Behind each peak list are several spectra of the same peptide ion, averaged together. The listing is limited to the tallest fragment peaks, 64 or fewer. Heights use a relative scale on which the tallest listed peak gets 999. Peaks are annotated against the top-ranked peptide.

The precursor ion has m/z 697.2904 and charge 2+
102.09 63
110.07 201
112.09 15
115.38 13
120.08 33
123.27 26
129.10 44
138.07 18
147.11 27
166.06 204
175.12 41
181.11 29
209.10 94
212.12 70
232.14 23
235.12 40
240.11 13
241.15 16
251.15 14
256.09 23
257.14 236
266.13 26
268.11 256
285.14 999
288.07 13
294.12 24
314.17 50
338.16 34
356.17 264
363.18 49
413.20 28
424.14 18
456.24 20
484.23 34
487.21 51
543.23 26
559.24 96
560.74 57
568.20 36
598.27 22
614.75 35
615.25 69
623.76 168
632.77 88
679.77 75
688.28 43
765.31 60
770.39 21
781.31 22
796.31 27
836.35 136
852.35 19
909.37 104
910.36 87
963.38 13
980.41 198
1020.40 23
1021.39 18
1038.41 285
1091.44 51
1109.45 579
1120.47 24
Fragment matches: [(175.12, "y1"), (232.14, "y2"), (796.31, "y5"), (910.36, "y6"), (1038.41, "y8"), (1109.45, "y9"), (623.76, "y10²⁺"), (285.14, "b2"), (356.17, "b3"), (413.20, "b4"), (484.23, "b5"), (598.27, "b6"), (1021.39, "y8-NH3"), (615.25, "y10-NH3²⁺"), (338.16, "b3-H2O"), (257.14, "a2"), (456.24, "a5"), (688.28, "precursor-H2O²⁺"), (181.11, "int(HA-CO)"), (209.10, "int(HA)"), (266.13, "int(HAG)"), (110.07, "imm H"), (112.09, "imm R-NH3"), (120.08, "imm F")]
Call: FHAGANVGC[+305.0682]GR
Conf.: 0.99
Mods: glutathionylation on C9; Formula: C55H84N20O19S2; Theoretical neutral mass: 1392.5663 Da; Backbone bonds with an ion: 8 of 10; Organism: Escherichia coli; Residues the ladder does not order: V7-C9

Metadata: The sample originates from Escherichia coli. Fragmentation was carried out by HCD.